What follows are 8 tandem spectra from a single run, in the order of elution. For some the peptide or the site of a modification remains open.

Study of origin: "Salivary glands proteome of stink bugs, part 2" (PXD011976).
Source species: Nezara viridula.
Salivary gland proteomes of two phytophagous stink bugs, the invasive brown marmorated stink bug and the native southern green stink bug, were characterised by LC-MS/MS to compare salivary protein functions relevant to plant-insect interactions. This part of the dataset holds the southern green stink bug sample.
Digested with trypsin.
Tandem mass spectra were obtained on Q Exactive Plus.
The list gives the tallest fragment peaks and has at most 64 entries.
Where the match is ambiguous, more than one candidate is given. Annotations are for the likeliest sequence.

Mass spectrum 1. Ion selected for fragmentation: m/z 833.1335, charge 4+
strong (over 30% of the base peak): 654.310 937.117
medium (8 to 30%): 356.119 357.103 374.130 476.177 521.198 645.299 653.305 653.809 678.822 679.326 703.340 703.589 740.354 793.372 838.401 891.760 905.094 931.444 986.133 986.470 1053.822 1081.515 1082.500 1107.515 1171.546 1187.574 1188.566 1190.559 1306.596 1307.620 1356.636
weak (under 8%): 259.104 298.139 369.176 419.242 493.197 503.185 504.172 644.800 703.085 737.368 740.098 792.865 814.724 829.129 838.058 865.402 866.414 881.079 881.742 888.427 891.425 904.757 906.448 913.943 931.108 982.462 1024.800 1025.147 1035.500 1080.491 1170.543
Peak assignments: 906.448 [y8]; 1035.500 [y9 +E]; 1356.636 [y12 +PSH]; 678.822 [y12^2]; 792.865 [y14^2 +PM]; 913.943 [y16^2 +NK]; 982.462 [y17^2 +H]; 1107.515 [y19^2 +SY]; 1171.546 [y20^2 +Q]; 838.058 [y22^3 +AV]; 881.079 [y23^3 +E]; 904.757 [y24^3 +A]; 937.117 [y25^3 +P]; 986.133 [y26^3 +F]; 259.104 [b3 +GNS]; 374.130 [b4 +D]; 521.198 [b5 +F]; 888.427 [y8-18]; 356.119 [b4-18]; 357.103 [b4-17]; 503.185 [b5-18]; 504.172 [b5-17]; 298.139 [PAE internal]; 369.176 [PAEA internal]; 679.326 [y12^2 iso1]; 793.372 [y14^2 iso1]; 905.094 [y24^3 iso1]; 986.470 [y26^3 iso1]
Suggested sequence: GNSDFPAEAVQSYHNKPMPSHEQNASPRPH, probable, 90%
From protein: Death-associated protein 1 (NEZAVI_LOCUS3767, A0A9P0EFV4) | Location: 66-95 | Organism: Nezara viridula | Precursor neutral mass: 3328.505 Da

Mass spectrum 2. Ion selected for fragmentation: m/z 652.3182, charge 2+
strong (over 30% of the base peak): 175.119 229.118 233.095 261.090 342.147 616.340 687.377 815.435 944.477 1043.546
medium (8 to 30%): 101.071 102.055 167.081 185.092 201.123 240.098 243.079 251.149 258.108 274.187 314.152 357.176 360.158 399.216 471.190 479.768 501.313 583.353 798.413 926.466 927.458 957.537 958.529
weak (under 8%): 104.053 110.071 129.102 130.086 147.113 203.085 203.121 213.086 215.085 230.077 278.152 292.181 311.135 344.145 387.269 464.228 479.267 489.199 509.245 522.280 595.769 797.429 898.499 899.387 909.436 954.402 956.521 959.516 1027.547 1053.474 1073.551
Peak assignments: 175.119 [y1 +R]; 274.187 [y2 +V]; 387.269 [y3 +L]; 501.313 [y4 +N]; 616.340 [y5 +N[Deamidated]]; 687.377 [y6 +A]; 815.435 [y7 +Q]; 944.477 [y8 +E]; 1043.546 [y9 +V]; 522.280 [y9^2]; 261.090 [b2 +EM]; 360.158 [b3 +V]; 489.199 [b4 +E]; 798.413 [y7-17]; 926.466 [y8-18]; 927.458 [y8-17]; 464.228 [y8-17^2]; 243.079 [b2-18]; 342.147 [b3-18]; 471.190 [b4-18]; 102.055 [a1]; 233.095 [a2]; 201.123 [VE-28 internal]; 229.118 [VE internal]; 230.077 [N[Deamidated]N internal]; 240.098 [EQ-18 internal]; 258.108 [EQ internal]; 357.176 [VEQ internal]; 101.071 [imm. Q]; 104.053 [imm. M]
Suggested sequence: EMVEQAN[Deamidated]NLVR, confident, 98%
From protein: Neuropeptide (NEZAVI_LOCUS15768, A0A9P0MZJ6) | Location: 245-255 | Organism: Nezara viridula | Precursor neutral mass: 1302.622 Da

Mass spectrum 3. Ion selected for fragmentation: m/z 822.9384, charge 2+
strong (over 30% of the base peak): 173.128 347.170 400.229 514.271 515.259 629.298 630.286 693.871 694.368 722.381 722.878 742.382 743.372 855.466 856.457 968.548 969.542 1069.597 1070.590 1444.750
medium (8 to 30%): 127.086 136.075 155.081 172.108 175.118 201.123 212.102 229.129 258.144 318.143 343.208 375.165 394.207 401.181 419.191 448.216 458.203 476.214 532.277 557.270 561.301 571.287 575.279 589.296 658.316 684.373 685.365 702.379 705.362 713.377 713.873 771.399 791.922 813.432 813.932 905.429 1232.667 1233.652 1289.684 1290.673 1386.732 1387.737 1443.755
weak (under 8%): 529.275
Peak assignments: 175.118 [y1 +R]; 343.208 [y3 +PA]; 400.229 [y4 +G]; 514.271 [y5 +N]; 629.298 [y6 +D]; 742.382 [y7 +L]; 855.466 [y8 +I]; 968.548 [y9 +I]; 1069.597 [y10 +T]; 1232.667 [y11 +Y]; 1289.684 [y12 +G]; 1386.732 [y13 +P]; 693.871 [y13^2]; 1443.755 [y14 +G]; 722.381 [y14^2]; 201.123 [b2 +TV]; 258.144 [b3 +G]; 575.279 [b6 +PGY]; 229.129 [y2-17]; 713.377 [y14-18^2]; 713.873 [y14-17^2]; 394.207 [b5-18]; 557.270 [b6-18]; 658.316 [b7-18]; 771.399 [b8-18]; 173.128 [a2]; 813.432 [parent-18^2]; 813.932 [parent-17^2]; 127.086 [GP-28 internal]; 155.081 [GP internal]; 212.102 [GPG internal]; 318.143 [PGY internal]; 375.165 [GPGY internal]; 419.191 [PGYT internal]; 532.277 [PGYTI internal]; 136.075 [imm. Y]; 694.368 [y13^2 iso1]; 722.878 [y14^2 iso1]; 1387.737 [y13 iso1]; 1444.750 [y14 iso1]
Suggested sequence: TVGPGYTIILDNGPAR as its M+1 isotope, probable, 90%
From protein: Cytosol aminopeptidase domain-containing protein (NEZAVI_LOCUS5220, A0A9P0H4J2) | Location: 321-336 | Organism: Nezara viridula | Precursor neutral mass: 1643.862 Da (M+1 peak)

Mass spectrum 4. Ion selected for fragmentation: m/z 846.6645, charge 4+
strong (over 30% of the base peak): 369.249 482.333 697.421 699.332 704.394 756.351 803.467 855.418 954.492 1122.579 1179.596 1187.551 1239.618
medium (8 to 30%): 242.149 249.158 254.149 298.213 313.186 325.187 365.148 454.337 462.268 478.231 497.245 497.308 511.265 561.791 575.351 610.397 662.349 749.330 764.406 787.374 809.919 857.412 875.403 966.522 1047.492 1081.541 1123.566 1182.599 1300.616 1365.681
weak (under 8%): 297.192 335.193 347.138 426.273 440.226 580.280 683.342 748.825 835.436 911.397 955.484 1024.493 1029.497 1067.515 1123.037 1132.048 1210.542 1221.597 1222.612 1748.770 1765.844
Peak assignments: 335.193 [y3 +STK]; 699.332 [y7]; 756.351 [y8 +G]; 855.418 [y9 +V]; 954.492 [y10 +V]; 1122.579 [y12 +PA]; 561.791 [y12^2]; 1179.596 [y13 +G]; 1365.681 [y14 +W]; 683.342 [y14^2]; 809.919 [y17^2 +PGV]; 875.403 [b8]; 1047.492 [b10 +TA]; 1210.542 [b11 +Y]; 748.825 [b14^2 +NN[Deamidated]G]; 1765.844 [b17 +VVA]; 857.412 [b8-18]; 1029.497 [b10-18]; 1748.770 [b17-17]; 1123.037 [b22-17^2]; 254.149 [PGV internal]; 313.186 [VVGG internal]; 325.187 [VAPG internal]; 440.226 [PGVW internal]
Suggested sequence: SLNKEDSTTAYNN[Deamidated]GVVAPGVWGPAVVGGSGYSTK, likely, 75%; or SLNKEDSTTAYN[Deamidated]NGVVAPGVWGPAVVGGSGYSTK, unlikely, 15%
These differ only in where the modification sits.
From protein: Uncharacterized protein (NEZAVI_LOCUS13122, A0A9P0MRR1) | Organism: Nezara viridula | Precursor neutral mass: 3382.629 Da

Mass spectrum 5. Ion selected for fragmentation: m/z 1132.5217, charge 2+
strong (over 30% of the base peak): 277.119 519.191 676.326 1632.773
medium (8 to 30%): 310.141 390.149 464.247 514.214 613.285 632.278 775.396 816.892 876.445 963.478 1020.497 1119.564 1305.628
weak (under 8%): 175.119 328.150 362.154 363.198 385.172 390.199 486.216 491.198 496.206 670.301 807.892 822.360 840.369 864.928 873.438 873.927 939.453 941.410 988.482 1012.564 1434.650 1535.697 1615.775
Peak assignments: 175.119 [y1 +R]; 363.198 [y3 +ST]; 464.247 [y4 +T]; 676.326 [y6 +PD]; 775.396 [y7 +V]; 876.445 [y8 +T]; 963.478 [y9 +S]; 1020.497 [y10 +G]; 1119.564 [y11 +V]; 1305.628 [y13 +GE]; 1632.773 [y16 +PTE]; 816.892 [y16^2]; 873.438 [y17^2 +L]; 390.149 [b3 +C[Pyro-carbamidomethyl]VF]; 519.191 [b4 +E]; 632.278 [b5 +L]; 807.892 [y16-18^2]; 864.928 [y17-17^2]; 941.410 [b8-18]; 362.154 [a3]; 491.198 [a4]; 277.119 [FE internal]; 310.141 [PTE-18 internal]; 328.150 [PTE internal]; 385.172 [PTEG internal]; 514.214 [PTEGE internal]; 613.285 [PTEGEV internal]
Suggested sequence: C[Pyro-carbamidomethyl]VFELPTEGEVGSTVPDTSTR, likely, 70%
Precursor neutral mass: 2263.029 Da

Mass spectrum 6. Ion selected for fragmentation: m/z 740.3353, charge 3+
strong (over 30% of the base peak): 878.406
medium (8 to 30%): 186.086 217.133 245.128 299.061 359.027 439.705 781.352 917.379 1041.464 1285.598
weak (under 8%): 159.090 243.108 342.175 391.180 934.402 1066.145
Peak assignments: 781.352 [y6]; 391.180 [y6^2]; 878.406 [y7 +P]; 439.705 [y7^2]; 1041.464 [y8 +Y]; 1285.598 [y10 +PF]; 186.086 [b2 +NA]; 243.108 [b3 +G]; 342.175 [b4 +V]; 934.402 [b9]; 917.379 [b9-17]; 217.133 [FP-28 internal]; 245.128 [FP internal]; 159.090 [imm. W]
Suggested sequence: NAGVSN[Deamidated]GWFPFYPPC[Carbamidomethyl]TFEK, probable, 90%
From protein: Uncharacterized protein (NEZAVI_LOCUS11714, A0A9P0HJH1) | Location: 1256-1274 | Organism: Nezara viridula | Precursor neutral mass: 2217.984 Da

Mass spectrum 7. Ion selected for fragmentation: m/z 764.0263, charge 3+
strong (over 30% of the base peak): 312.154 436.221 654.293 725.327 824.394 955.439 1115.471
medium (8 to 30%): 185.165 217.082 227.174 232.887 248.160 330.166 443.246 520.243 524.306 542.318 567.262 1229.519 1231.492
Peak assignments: 248.160 [y2 +TK]; 436.221 [y4 +GM]; 567.262 [y5 +M]; 654.293 [y6 +S]; 725.327 [y7 +A]; 824.394 [y8 +V]; 955.439 [y9 +M]; 1115.471 [y10 +C[Carbamidomethyl]]; 1229.519 [y11 +N]; 217.082 [b2 +ES]; 330.166 [b3 +I]; 443.246 [b4 +L]; 542.318 [b5 +V]; 312.154 [b3-18]; 524.306 [b5-18]; 227.174 [IL internal]
Suggested sequence: ESILVN[Deamidated]GYALNC[Carbamidomethyl]MVASMGMTK, probable, 85%
From protein: T-complex protein 1 subunit alpha (NEZAVI_LOCUS8617, A0A9P0HC39) | Location: 210-230 | Organism: Nezara viridula | Precursor neutral mass: 2289.057 Da

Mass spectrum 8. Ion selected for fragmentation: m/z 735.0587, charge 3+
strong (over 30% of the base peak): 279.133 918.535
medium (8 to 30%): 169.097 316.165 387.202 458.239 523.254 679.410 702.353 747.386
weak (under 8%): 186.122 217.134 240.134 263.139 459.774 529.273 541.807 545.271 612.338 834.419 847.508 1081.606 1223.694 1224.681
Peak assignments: 279.133 [y2 +PY]; 523.254 [y4 +PF]; 679.410 [b8]; 847.508 [b10 +PA]; 918.535 [b11 +A]; 1081.606 [b12 +Y]; 1223.694 [b14 +AA]; 169.097 [PA internal]; 240.134 [AAP internal]; 316.165 [PAF internal]; 387.202 [APAF internal]; 458.239 [PAFAA internal]; 545.271 [PAAYAA internal]
Suggested sequence: LVGPAVAAPAAYAAPAFAAPFPY, probable, 90%
From protein: Neuropeptide (NEZAVI_LOCUS7447, A0A9P0MP22) | Location: 114-136 | Organism: Nezara viridula | Precursor neutral mass: 2202.154 Da